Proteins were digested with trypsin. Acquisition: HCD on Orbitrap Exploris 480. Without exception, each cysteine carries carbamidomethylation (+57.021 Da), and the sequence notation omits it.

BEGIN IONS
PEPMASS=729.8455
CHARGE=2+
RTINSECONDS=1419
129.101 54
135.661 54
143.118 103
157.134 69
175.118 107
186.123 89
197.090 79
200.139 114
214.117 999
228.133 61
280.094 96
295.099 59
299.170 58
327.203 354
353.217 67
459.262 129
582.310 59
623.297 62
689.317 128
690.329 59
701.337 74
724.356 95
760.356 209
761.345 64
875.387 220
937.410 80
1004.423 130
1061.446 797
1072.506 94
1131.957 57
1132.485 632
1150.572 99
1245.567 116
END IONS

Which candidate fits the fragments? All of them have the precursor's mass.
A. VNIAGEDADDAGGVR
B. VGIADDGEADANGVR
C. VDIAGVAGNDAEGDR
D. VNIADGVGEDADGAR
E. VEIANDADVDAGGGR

Candidate A. Matched b and y ion counts: 12 for A, 1 for B, 1 for C, 7 for D and 1 for E.

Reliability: 99%
Labelled peaks: b2 (214.117); y11 (1061.446); y12 (1132.485); b3 (327.203); y9 (875.387); y8 (760.356); y10 (1004.423); y5 (459.262); y7 (689.317); y13 (1245.567); internal NI-CO (200.139); y1 (175.118); a2 (186.123); b2-NH3 (197.090); y13++ (623.297); internal NI (228.133); internal NIA (299.170)